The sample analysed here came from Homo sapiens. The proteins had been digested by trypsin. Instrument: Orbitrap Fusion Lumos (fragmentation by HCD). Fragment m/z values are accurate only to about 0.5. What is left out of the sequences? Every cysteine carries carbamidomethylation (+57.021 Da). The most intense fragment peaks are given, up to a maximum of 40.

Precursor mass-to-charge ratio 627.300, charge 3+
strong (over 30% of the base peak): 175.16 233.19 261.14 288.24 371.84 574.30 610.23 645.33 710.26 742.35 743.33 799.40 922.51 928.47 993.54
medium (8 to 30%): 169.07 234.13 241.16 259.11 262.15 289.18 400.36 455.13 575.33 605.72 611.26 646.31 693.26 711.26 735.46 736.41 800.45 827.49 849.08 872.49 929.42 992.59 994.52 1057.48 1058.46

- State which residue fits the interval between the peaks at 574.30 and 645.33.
  Peak-to-peak difference 71.03; matches alanine (A), residue mass 71.04.

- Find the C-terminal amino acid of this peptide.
  R = arginine.

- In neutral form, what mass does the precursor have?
  Evaluating 3 × (m/z − 1.00728) gives 1878.878 Da.

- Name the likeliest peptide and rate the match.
  1. FLGDNYLEEGPAGNDIR: firm

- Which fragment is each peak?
  y1	175.16
a2	233.19
y4++	259.11
b2	261.14
y2	288.24
y7++	371.84
y8++	400.36
y5	574.30
y5 13C	575.33
y6	645.33
y6 13C	646.31
b6-NH3	693.26
b6	710.26
b6 13C	711.26
y7	742.35
y7 13C	743.33
y8	799.40
y8 13C	800.45
y9	928.47
y9 13C	929.42
y10	1057.48
y10 13C	1058.46

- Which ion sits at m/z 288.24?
  The peak at m/z 288.24 is assigned to y2, which represents the last 2 residues (IR), charge 1+.

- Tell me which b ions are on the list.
  b2 and b6.

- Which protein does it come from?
  AMP deaminase 1 (AMPD1, P23109), residues 700 to 716.